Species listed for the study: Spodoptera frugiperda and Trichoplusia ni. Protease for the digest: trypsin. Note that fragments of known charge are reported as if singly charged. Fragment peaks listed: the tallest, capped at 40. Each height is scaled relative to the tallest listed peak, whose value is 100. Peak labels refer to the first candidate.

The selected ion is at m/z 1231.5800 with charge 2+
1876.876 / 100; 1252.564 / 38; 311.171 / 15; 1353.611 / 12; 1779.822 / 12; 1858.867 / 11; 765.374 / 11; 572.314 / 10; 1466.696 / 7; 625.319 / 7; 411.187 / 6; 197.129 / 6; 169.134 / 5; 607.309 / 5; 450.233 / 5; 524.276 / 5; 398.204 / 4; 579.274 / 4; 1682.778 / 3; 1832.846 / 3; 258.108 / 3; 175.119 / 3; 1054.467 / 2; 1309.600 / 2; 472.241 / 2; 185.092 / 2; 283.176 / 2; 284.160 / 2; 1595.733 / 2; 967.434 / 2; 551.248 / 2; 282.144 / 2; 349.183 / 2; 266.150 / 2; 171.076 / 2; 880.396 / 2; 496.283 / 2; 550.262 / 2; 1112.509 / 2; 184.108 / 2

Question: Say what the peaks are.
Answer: internal-PV-CO = 169.134, b2-H2O = 171.076, y1 = 175.119, internal-SP = 185.092, internal-PV = 197.129, b3-H2O = 258.108, internal-SPV-H2O = 266.150, internal-PPS = 282.144, internal-SPV = 284.160, internal-PVN = 311.171, y3 = 349.183, internal-SPVN = 398.204, internal-PPSE = 411.187, y4 = 450.233, b5 = 472.241, y5 = 579.274, internal-PPSELT = 625.319, y7 = 765.374, y8 = 880.396, y9 = 967.434, y10 = 1054.467, y12 = 1252.564, y13 = 1353.611, y14 = 1466.696, y15 = 1595.733, y16 = 1682.778, y17 = 1779.822, y18-H2O = 1858.867, y18 = 1876.876

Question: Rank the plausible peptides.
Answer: TSSPVNPPSELTPTSSDSVETSSR 99%

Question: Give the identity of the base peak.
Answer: m/z: 1876.876 | Ion: y18 | Description: the last 18 residues (PPSELTPTSSDSVETSSR), charge 1+